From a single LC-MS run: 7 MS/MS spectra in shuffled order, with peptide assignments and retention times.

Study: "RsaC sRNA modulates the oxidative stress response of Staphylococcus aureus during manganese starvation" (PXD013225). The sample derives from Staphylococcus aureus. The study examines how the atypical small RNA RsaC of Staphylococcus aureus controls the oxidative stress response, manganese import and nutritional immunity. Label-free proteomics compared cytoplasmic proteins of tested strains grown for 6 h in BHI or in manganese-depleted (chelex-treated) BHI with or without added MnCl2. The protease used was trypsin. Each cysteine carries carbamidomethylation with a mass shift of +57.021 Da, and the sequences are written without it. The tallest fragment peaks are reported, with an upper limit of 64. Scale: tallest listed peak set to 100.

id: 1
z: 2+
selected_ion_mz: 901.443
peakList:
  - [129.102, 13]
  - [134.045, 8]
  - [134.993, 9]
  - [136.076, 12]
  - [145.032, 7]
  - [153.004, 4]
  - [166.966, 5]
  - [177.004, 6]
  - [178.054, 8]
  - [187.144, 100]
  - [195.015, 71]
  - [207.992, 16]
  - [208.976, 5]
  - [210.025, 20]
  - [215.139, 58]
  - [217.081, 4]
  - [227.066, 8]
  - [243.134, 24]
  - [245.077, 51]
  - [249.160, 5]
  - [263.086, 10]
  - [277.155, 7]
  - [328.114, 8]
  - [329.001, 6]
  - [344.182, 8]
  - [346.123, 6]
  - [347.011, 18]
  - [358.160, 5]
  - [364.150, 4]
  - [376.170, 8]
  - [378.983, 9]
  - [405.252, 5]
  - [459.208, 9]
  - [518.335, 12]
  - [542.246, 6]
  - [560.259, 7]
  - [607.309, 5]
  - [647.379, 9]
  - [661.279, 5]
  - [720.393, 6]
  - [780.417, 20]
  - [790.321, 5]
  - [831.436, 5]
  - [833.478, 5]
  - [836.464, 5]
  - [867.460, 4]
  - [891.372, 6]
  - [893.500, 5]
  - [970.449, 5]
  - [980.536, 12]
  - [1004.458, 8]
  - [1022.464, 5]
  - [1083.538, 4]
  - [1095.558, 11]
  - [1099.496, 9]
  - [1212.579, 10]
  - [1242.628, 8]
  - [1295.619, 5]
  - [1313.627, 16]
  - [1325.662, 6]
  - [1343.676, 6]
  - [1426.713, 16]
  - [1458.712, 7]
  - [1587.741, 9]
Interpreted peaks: y1 +D = 134.045, y2 +E = 263.086, y3 +L = 376.170, y6 +KYL = 780.417, y7 +I = 893.500, y8 +S = 980.536, y9 +D = 1095.558, y10 +F = 1242.628, y11 +T = 1343.676, y12 +D = 1458.712, y13 +E = 1587.741, b2 +TL = 215.139, b3 +E = 344.182, b4 +D = 459.208, b5 +T = 560.259, b9 = 1022.464, b11 +KY = 1313.627, b12 +L = 1426.713, y2-H2O = 245.077, y3-H2O = 358.160, y11-H2O = 1325.662, b5-H2O = 542.246, b8-H2O = 891.372, b9-H2O = 1004.458, b11-H2O = 1295.619, a2 = 187.144, internal-DT = 217.081, internal-LE = 243.134, internal-YL-CO = 249.160, internal-YL = 277.155, internal-EDT-H2O = 328.114, internal-EDT = 346.123, internal-DTF = 364.150, internal-IKY = 405.252, internal-IKYL = 518.335, immonium Y = 136.076
Peptide: TLEDTFDSIKYLLED, probability 99%
RT (min): 141.5

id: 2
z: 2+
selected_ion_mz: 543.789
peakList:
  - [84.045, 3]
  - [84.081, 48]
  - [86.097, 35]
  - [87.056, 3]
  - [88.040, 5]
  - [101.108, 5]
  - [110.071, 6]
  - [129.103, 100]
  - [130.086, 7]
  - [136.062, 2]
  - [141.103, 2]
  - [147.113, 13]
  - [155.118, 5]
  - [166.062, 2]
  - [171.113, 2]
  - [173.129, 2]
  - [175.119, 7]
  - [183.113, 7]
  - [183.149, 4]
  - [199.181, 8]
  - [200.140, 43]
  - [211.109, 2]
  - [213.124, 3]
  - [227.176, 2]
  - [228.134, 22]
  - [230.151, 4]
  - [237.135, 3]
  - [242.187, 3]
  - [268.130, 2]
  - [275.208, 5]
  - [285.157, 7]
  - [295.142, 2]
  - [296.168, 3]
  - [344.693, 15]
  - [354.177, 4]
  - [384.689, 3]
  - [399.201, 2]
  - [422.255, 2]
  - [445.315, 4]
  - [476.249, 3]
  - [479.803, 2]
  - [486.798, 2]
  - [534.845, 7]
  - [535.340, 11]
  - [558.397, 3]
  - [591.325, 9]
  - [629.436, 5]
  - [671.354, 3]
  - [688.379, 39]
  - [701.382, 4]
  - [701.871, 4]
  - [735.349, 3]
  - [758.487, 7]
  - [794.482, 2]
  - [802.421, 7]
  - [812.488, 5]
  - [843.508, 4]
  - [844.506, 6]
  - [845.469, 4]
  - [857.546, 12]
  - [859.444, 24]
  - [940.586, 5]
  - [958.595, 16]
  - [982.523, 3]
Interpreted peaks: y1 +R = 175.119, y5 = 591.325, y5++ = 296.168, y6 +P = 688.379, y6++ = 344.693, y7 +N = 802.421, y8 +G = 859.444, b2 +NL = 228.134, b3 +G = 285.157, b4 +N = 399.201, y6-NH3 = 671.354, b2-NH3 = 211.109, b3-NH3 = 268.130, a1 = 87.056, a2 = 200.140, immonium L/I = 86.097
Peptide: NLGNPPFATR, probability 99%
Another precursor seems to contribute: KTVEALGLKK, 2+, precursor 543.85. Ions: y1 = 147.113, b2 = 230.151, y2 = 275.208, y4 = 445.315, y5 = 558.397, y6 = 629.436, b8 = 812.488, y8 = 857.546, b9 = 940.586, y9 = 958.595
RT (min): 75.8

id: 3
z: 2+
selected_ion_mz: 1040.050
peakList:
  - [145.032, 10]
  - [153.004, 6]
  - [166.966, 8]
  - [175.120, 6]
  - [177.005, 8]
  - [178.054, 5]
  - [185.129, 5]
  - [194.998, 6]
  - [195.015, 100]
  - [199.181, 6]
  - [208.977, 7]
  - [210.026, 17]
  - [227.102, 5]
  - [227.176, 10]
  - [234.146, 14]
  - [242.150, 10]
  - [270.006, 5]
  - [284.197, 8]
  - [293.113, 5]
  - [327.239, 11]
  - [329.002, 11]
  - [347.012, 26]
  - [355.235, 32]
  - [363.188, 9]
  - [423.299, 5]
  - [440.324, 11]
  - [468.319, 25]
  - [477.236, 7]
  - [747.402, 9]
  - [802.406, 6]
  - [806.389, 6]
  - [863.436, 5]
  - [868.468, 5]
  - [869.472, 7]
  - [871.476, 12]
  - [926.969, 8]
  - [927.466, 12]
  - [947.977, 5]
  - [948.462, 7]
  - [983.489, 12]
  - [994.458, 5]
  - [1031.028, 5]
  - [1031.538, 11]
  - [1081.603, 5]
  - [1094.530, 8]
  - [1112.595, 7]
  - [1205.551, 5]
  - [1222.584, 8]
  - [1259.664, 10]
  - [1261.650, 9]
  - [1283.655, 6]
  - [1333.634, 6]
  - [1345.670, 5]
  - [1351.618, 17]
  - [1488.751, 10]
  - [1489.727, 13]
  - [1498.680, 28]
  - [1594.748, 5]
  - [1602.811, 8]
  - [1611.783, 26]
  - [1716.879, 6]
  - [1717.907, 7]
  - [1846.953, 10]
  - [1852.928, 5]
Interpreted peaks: y2 +SK = 234.146, y3 +E = 363.188, y6 +REV = 747.402, y9 +TMD = 1094.530, y10 +Q = 1222.584, y11 +E = 1351.618, y12 +F = 1498.680, y13 +L = 1611.783, y13++ = 806.389, y16 +GAI = 1852.928, y16++ = 926.969, b2 +IL = 227.176, b3 +G = 284.197, b4 +A = 355.235, b5 +I = 468.319, y10-NH3 = 1205.551, y13-NH3 = 1594.748, a2 = 199.181, a4 = 327.239, a5 = 440.324, prec-H2O++ = 1031.028, prec-NH3++ = 1031.538, internal-LGA = 242.150, y16++ M+1 = 927.466
Peptide: ILGAILFEQTMDREVESK, probability 90%
RT (min): 137.9

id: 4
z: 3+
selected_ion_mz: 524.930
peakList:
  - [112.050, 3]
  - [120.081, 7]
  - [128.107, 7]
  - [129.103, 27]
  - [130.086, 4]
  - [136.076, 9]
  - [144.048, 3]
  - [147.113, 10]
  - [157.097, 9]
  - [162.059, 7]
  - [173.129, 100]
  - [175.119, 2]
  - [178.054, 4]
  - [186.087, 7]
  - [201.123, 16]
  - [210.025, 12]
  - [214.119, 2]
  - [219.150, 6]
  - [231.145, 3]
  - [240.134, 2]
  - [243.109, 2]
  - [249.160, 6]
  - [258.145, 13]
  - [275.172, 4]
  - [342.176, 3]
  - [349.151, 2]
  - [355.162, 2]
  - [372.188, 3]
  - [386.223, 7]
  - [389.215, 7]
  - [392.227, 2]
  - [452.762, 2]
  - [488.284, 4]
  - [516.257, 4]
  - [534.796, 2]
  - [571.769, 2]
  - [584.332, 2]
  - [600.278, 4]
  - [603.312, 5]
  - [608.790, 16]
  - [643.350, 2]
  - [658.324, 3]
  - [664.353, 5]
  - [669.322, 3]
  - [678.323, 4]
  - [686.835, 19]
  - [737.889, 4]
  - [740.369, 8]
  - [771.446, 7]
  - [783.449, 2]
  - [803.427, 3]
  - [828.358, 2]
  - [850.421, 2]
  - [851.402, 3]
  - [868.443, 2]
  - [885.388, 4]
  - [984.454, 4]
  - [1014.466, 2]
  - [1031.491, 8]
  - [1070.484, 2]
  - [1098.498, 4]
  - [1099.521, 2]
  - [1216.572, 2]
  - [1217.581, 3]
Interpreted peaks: y1 +K = 147.113, y2 +Q = 275.172, y3 +N = 389.215, y4 +V = 488.284, y5 +D = 603.312, y6 +H = 740.369, y8 +YQ = 1031.491, y10 +GQ = 1216.572, y10++ = 608.790, y11++ +V = 658.324, y12++ +G = 686.835, b2 +SI = 201.123, b3 +G = 258.145, y1-H2O = 129.103, y1-NH3 = 130.086, y3-NH3 = 372.188, y7-H2O = 850.421, y7-NH3 = 851.402, y8-NH3 = 1014.466, y9-NH3++ = 571.769, y10-NH3++ = 600.278, y12-NH3++ = 678.323, b3-H2O = 240.134, a2 = 173.129, internal-GV = 157.097, internal-GQ = 186.087, internal-VN = 214.119, internal-NQ = 243.109, internal-VNQ = 342.176, internal-GQY = 349.151, immonium Y = 136.076, y10 M+1 = 1217.581
Peptide: SIGVGQYQHDVNQK, probability 99%
RT (min): 67.6

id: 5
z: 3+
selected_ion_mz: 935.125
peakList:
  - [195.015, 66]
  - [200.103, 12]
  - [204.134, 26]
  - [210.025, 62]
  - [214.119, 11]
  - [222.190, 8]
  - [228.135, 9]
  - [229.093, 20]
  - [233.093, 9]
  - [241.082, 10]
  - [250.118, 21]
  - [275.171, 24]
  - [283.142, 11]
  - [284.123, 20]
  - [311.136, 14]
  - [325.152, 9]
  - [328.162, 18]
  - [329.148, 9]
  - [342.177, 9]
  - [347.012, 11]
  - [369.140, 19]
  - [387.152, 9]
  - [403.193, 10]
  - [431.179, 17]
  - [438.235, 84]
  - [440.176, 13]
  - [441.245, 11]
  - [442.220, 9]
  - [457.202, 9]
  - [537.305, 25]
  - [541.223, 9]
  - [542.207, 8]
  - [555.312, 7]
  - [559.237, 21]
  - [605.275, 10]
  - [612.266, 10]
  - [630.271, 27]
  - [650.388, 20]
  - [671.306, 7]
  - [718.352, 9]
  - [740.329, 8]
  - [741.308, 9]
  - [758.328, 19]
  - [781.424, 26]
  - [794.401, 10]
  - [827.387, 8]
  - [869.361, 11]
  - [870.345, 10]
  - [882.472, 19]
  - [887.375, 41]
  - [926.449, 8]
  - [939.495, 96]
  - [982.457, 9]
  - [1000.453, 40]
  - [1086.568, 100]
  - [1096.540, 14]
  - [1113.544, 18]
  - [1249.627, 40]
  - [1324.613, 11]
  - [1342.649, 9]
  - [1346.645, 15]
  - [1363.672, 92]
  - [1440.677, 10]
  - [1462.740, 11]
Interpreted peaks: y2 +GK = 204.134, y3 +A = 275.171, y4 +Y = 438.235, y5 +V = 537.305, y6 +L = 650.388, y7 +M = 781.424, y8 +T = 882.472, y9 +G = 939.495, y10 +F = 1086.568, y11 +Y = 1249.627, y12 +N = 1363.672, y13 +V = 1462.740, b4 = 431.179, b5 +Q = 559.237, b6 +A = 630.271, b7 +Q = 758.328, b8 +E = 887.375, b9 +L = 1000.453, b10 +L = 1113.544, b13 +NNV = 1440.677, y12-NH3 = 1346.645, b3-H2O = 284.123, b5-H2O = 541.223, b5-NH3 = 542.207, b6-H2O = 612.266, b7-H2O = 740.329, b7-NH3 = 741.308, b8-H2O = 869.361, b8-NH3 = 870.345, b9-H2O = 982.457, b12-NH3 = 1324.613, internal-QA = 200.103, internal-NV = 214.119, internal-LN = 228.135, internal-NN = 229.093, internal-EQA-H2O = 311.136, internal-QAQ = 328.162, internal-EQA = 329.148, internal-LNN = 342.177, internal-EEQ-H2O = 369.140, internal-EEQ = 387.152, internal-LNNV = 441.245, internal-EQAQ = 457.202
Peptide: ATEEQAQELLNNVNYFGTMLVYAGK, probability 99%
RT (min): 141.8

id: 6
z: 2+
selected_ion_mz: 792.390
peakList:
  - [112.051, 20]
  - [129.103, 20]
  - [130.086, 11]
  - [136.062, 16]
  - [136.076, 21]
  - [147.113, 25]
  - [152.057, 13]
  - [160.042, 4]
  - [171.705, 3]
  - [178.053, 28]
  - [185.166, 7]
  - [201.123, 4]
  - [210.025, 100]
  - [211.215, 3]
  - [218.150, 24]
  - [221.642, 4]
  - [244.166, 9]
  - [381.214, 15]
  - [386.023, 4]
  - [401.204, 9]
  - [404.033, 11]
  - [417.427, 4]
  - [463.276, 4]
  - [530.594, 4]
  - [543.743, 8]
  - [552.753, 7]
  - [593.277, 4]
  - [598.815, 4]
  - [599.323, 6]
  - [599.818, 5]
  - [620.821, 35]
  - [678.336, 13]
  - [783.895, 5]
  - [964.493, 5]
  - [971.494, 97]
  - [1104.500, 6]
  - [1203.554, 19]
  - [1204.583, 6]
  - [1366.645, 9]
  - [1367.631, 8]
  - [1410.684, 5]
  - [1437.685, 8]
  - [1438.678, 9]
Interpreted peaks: y1 +K = 147.113, y2 +A = 218.150, y3 +Y = 381.214, y10++ = 620.821, y11++ +D = 678.336, b9 = 1104.500, b9++ = 552.753, b10 +V = 1203.554, b11 +Y = 1366.645, y1-H2O = 129.103, y1-NH3 = 130.086, b9-H2O++ = 543.743, b10-H2O++ = 593.277, a2 = 201.123, immonium Y = 136.076
Peptide: LDDPDRYQTVYAK, probability 99%
RT (min): 75.7

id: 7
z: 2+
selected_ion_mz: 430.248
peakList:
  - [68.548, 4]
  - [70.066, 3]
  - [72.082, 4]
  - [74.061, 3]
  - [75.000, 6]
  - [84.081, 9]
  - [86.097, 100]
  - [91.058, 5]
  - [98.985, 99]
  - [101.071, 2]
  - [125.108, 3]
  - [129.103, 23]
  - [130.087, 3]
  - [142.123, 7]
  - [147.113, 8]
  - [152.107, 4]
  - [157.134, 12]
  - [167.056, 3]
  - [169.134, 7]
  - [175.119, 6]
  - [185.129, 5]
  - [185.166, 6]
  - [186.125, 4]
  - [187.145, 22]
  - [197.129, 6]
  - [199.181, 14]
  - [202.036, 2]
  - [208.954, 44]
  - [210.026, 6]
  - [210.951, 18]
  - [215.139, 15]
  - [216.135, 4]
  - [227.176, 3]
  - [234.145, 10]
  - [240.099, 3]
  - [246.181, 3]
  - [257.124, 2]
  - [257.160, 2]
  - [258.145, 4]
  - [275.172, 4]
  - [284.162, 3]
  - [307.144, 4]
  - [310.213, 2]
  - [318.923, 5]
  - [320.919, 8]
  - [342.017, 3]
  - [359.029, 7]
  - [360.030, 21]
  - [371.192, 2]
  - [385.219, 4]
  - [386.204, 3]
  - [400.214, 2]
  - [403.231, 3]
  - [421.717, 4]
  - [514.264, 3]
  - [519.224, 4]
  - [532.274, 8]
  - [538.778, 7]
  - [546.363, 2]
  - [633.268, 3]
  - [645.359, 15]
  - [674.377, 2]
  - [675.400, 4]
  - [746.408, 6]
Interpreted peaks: y1 +K = 147.113, y2 +Q = 275.172, y3 +Q = 403.231, y4 +E = 532.274, y5 +I = 645.359, y6 +T = 746.408, b2 +LT = 215.139, y1-H2O = 129.103, y1-NH3 = 130.087, y2-H2O = 257.160, y2-NH3 = 258.145, y3-H2O = 385.219, y3-NH3 = 386.204, y4-H2O = 514.264, b2-H2O = 197.129, b3-H2O = 310.213, a2 = 187.145, internal-IEQ = 371.192, immonium T = 74.061, immonium K-NH3 = 84.081, immonium L/I = 86.097, immonium Q = 101.071
Peptide: LTIEQQK, probability 99%
RT (min): 37.1